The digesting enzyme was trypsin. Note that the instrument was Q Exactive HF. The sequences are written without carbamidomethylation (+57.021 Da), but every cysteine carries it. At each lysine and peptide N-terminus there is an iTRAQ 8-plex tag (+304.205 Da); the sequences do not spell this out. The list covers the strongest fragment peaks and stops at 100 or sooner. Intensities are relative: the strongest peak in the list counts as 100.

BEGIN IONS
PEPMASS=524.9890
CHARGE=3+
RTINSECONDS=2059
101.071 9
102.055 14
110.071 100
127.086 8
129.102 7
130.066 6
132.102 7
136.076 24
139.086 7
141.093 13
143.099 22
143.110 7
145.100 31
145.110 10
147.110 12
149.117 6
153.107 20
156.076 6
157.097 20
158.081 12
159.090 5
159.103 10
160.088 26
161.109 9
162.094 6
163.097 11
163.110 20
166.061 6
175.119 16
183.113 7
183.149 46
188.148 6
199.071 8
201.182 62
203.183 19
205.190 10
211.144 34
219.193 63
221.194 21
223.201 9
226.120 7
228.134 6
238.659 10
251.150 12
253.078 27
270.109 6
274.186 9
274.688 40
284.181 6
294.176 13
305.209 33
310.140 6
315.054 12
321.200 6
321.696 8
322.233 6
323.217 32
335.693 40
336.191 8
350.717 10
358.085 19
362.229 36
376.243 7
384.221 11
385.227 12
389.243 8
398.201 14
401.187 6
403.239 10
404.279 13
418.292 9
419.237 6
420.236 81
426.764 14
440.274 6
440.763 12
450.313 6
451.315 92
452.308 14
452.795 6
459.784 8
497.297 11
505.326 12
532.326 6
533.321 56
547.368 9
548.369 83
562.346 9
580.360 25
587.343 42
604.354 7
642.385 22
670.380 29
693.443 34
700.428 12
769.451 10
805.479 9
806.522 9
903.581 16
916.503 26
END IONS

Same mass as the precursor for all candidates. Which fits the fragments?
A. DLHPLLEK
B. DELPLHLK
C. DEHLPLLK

Answer: A
b and y ions matched: 12 for A, 2 for B and 2 for C.

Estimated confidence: 99%
Annotated peaks: Imm-E 102.06; Imm-H 110.07; whole tag 305.21; b3++ 335.69; b4++ 384.22; b1 420.24; b5++ 440.76; y1 451.32; b6++ 497.30; a2 505.33; b2 533.32; y2-H2O 562.35; y2 580.36; a3 642.39; b3 670.38; y3 693.44; y4 806.52; y5 903.58